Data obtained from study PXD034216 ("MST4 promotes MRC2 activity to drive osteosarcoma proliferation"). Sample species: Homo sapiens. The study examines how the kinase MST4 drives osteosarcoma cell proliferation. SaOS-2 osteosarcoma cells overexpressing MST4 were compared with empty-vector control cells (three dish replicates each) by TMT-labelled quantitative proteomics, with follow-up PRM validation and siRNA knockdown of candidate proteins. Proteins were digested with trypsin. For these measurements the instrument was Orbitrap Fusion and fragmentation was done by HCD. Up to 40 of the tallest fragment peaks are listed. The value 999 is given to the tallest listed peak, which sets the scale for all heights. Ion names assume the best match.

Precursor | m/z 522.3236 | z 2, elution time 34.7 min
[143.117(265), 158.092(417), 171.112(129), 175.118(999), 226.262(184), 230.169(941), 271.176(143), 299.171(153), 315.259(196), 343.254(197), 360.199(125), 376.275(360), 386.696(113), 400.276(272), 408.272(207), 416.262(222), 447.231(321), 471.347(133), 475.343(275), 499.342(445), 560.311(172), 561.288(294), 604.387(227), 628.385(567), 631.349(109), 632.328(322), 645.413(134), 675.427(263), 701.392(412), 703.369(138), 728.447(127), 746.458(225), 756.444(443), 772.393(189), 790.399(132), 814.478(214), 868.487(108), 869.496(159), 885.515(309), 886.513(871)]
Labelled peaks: 158.092 = y1-NH3; 175.118 = y1; 230.169 = whole tag; 271.176 = y2-NH3; 315.259 = a1; 343.254 = b1; 400.276 = b2; 416.262 = y3; 471.347 = a3; 499.342 = b3; 628.385 = b4; 701.392 = y6; 728.447 = a5; 756.444 = b5
Proposed sequence: [TMT6plex]-IGVEQIR, moderate, 65%; else [TMT6plex]-LGVEQLR, very weak, 35%
Measured neutral mass: 1042.633 Da